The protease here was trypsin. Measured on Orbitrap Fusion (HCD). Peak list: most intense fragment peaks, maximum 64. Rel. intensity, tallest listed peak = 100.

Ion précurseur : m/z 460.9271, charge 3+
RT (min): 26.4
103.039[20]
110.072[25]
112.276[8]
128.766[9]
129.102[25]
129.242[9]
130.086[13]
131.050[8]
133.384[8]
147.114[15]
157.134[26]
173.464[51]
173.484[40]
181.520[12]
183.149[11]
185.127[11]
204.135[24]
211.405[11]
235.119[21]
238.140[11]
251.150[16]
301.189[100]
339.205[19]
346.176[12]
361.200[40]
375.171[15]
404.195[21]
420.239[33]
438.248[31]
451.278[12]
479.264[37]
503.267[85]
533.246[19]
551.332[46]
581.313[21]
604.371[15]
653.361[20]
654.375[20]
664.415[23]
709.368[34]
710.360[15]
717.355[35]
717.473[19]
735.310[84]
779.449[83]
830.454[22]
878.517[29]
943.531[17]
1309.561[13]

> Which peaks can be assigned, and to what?
mz,ion
110.072,Imm-H
129.102,y1-18
130.086,y1-17
147.114,y1
204.135,y2
235.119,int(HP)
251.150,int(LH)
301.189,y3
375.171,int(QM[+15.9949]V)
404.195,b3
420.239,y4-18
438.248,y4
479.264,int(DILH)
503.267,b4
551.332,y5
653.361,b6-64
664.415,y6
717.355,b6
779.449,y7
830.454,b7
878.517,y8
943.531,b8

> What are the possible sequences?
KQM[+15.9949]VVDILHPGK
Posterior probability: 99%

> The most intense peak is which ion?
The ion at m/z 301.189 is y3, corresponding to the last 3 residues (PGK), charge 1+.

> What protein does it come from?
40S ribosomal protein S24 (rps24b, B6JVQ3), residues 21 to 32.

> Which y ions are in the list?
y1, y2, y3, y4, y5, y6, y7 and y8.